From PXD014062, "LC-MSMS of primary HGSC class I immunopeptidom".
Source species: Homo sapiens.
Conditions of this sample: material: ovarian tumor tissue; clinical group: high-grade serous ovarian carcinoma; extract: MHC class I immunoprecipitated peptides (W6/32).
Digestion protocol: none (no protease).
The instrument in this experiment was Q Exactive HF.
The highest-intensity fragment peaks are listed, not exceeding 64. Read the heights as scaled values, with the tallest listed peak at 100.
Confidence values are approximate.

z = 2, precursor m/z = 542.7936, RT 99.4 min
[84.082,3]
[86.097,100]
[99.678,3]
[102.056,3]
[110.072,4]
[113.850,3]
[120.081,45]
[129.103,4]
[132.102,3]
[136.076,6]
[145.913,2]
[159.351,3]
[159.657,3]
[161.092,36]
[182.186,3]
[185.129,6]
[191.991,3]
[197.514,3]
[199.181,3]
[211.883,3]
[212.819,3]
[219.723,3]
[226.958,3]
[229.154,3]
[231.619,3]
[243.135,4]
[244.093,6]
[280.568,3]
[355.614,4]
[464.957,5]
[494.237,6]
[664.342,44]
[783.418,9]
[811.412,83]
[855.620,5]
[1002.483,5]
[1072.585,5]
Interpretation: HENILGFIAA
Est. probability: 0.90
Modified residues: none
Theoretical neutral mass: 1083.5713 Da
Mass error: +1.2 ppm
Explained intensity: 79%
Cleavages seen: 4 of 9
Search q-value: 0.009
Precursor neutral mass: 1083.573 Da
Residues the ladder does not order: H1-I4, L5-G6
Ions assigned:
ion	m/z
imm(L/I)	86.10
imm(E)	102.06
imm(H)	110.07
imm(F)	120.08
y2+	161.09
internal-IA	185.13
internal-EN	244.09
b4+	494.24
b6+	664.34
a7+	783.42
b7+	811.41